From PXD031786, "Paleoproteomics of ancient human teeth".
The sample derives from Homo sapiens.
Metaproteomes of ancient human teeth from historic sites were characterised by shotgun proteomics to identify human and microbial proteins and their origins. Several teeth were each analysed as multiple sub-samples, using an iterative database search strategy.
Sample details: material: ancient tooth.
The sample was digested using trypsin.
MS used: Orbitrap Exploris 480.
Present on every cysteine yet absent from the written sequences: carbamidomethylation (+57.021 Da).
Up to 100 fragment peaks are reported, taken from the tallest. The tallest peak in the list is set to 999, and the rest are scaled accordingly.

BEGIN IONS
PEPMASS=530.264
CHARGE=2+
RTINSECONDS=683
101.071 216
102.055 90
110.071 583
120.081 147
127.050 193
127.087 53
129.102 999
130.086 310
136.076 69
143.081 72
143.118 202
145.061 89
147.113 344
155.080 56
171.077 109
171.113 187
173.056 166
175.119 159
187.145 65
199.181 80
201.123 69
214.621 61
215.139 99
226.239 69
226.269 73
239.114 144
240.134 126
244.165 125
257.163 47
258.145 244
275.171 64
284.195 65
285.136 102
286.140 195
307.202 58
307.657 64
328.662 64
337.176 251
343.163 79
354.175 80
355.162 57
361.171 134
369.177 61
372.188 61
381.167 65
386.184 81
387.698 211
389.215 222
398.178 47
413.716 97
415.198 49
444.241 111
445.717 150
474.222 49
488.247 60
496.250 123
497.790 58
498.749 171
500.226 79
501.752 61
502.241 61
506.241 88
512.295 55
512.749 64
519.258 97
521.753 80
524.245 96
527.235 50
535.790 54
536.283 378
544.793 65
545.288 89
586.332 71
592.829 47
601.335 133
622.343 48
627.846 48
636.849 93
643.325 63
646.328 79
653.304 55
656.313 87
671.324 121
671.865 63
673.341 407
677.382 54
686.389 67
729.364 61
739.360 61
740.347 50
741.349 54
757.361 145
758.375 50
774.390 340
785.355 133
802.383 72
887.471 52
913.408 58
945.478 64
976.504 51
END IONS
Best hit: GDLTHFNQK, probability 99%
PTMs: none
Formula: C46H70N14O15
Bond coverage: 8 of 8
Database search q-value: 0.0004
Protein: Xanthine dehydrogenase/oxidase (XDH, P47989)
Taxon: Homo sapiens
Stretches of unproven order: none
Matched peaks:
101.071 Imm-Q
110.071 Imm-H
120.081 Imm-F
129.102 y1-H2O
130.086 y1-NH3
145.061 a2
147.113 y1
173.056 b2
187.145 LT-CO internal
215.139 LT internal
239.114 TH internal
257.163 y2-H2O
258.145 a3
275.171 y2
285.136 HF internal
286.140 b3
328.662 y5-NH3²⁺
337.176 y5²⁺
369.177 b4-H2O
372.188 y3-NH3
386.184 THF internal
387.698 y6²⁺
389.215 y3
444.241 y7²⁺
496.250 a5
500.226 THFN internal
501.752 y8²⁺
506.241 b5-H2O
519.258 y4-NH3
521.753 precursor-NH3²⁺
524.245 b5
527.235 HFNQ internal
536.283 y4
653.304 b6-H2O
656.313 y5-NH3
673.341 y5
757.361 y6-NH3
774.390 y6
785.355 b7
887.471 y7
913.408 b8